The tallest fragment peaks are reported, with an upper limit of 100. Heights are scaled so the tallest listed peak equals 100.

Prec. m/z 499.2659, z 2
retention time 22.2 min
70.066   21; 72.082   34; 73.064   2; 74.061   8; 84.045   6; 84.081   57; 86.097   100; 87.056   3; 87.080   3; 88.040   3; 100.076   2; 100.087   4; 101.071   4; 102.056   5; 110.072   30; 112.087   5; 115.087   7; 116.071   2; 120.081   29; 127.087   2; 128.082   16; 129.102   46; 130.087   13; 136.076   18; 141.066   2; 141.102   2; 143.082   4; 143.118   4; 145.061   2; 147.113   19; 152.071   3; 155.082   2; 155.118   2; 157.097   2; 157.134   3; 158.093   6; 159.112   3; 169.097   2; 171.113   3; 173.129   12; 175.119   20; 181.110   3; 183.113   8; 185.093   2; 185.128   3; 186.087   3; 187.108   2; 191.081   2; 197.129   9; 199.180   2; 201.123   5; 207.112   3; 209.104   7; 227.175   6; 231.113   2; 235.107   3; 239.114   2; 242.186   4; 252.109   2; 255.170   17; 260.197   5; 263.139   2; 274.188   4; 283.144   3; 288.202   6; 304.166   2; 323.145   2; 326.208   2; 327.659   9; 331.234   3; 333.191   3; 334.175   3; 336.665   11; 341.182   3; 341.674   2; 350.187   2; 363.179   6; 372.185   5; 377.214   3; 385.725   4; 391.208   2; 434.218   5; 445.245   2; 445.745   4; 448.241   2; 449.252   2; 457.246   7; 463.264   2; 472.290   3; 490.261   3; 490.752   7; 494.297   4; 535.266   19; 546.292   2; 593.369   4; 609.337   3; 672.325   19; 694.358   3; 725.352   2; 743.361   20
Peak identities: {"175.119": "y1", "434.218": "y3", "535.266": "y4", "672.325": "y5", "336.665": "y5^2", "743.361": "y6", "372.185": "y6^2", "255.170": "b2", "326.208": "b3", "463.264": "b4", "158.093": "y1-NH3", "327.659": "y5-H2O^2", "725.352": "y6-H2O", "363.179": "y6-H2O^2", "227.175": "a2", "490.261": "precursor-H2O^2", "490.752": "precursor-NH3^2", "74.061": "T immonium", "84.045": "Q-NH3 immonium", "86.097": "L/I immonium", "101.071": "Q immonium", "110.072": "H immonium", "112.087": "R-NH3 immonium"}
Putative IDs:
1. [Formyl]-IIAHTQMR: 80%

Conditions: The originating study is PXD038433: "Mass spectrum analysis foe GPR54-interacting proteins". Sample species: Mus musculus. The sample: strain: RAW264.7; material: macrophage cell line whole-cell lysate; time: 20 minutes; extract: anti-Gpr54 immunoprecipitation, on-bead tryptic digest. Proteins were proteolysed with trypsin. Precursors were fragmented using HCD; instrument: Q Exactive.